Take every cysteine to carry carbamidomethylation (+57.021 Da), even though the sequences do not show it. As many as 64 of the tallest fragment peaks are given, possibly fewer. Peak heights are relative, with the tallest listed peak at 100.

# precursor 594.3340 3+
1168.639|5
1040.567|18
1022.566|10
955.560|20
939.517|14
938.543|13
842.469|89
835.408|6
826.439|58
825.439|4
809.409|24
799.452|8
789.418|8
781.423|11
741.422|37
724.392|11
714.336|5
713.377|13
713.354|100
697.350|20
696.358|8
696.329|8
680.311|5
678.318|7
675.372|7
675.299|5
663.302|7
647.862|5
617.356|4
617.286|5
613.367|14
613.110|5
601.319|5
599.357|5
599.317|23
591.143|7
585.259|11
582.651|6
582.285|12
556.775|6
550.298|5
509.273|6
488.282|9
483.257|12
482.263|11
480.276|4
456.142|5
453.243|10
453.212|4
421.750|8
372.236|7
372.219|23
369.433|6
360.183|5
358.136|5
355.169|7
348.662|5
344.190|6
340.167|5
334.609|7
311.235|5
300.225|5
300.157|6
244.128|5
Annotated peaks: 713.35 (b7), 842.47 (y7), 826.44 (b8), 741.42 (y6), 809.41 (b8-17), 372.22 (y3), 599.32 (b6), 955.56 (y8), 1040.57 (b10), 613.37 (y5), 939.52 (b9), 938.54 (y8-17), 483.26 (y4-17), 582.29 (b6-17), 724.39 (y6-17), 1022.57 (b10-18), 453.24 (b5-18), 696.33 (b7-17), 675.37 (y12-18^2+), 300.16 (b6^2+), 358.14 (internal-DGGQ), 348.66 (b7-17^2+), 1168.64 (b11), 825.44 (y7-17)
Best candidate: KIDGGQNLITQIQPQK
Reliability: probable, 90%
PTMs: none
Chemical formula: C77H133N23O25
Bonds covered: 7 of 15
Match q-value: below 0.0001
Order taken from the database: K1-Q6, I12-Q13, P14-K16

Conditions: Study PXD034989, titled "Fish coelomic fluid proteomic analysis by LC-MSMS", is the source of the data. Proteins were proteolysed with trypsin. The measurements were made on timsTOF Pro.